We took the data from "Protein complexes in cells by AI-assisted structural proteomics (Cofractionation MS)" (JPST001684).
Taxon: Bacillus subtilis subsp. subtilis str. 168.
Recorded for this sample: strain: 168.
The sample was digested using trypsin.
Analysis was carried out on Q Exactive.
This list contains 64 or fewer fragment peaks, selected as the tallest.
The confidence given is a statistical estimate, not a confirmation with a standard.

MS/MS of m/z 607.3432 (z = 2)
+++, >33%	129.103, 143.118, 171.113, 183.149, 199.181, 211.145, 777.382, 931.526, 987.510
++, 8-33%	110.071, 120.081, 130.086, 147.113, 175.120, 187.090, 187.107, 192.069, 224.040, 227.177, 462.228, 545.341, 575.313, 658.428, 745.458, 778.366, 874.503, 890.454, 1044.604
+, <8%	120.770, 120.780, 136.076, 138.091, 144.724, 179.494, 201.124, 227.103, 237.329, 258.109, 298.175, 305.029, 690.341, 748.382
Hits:
  LLPLSDLGSGGGK (confidence 99%)
Mods: none | Elemental formula: C53H92N14O18 | Mass error: +0.4 ppm | Share of listed intensity explained: 34% | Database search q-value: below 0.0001 | Source protein: ATP synthase gamma chain (atpG, P37810) | Protein positions: 188-200 | Observed mass: 1212.672 Da | Residues the ladder does not order: G8-G12
Peak annotations: 129.103: y1-H2O | 130.086: y1-NH3 | 147.113: y1 | 187.107: y2-NH3 | 199.181: a2 | 227.177: b2 | 298.175: int(PLS) | 462.228: y6 | 575.313: y7 | 690.341: y8 | 777.382: y9 | 890.454: y10 | 987.510: y11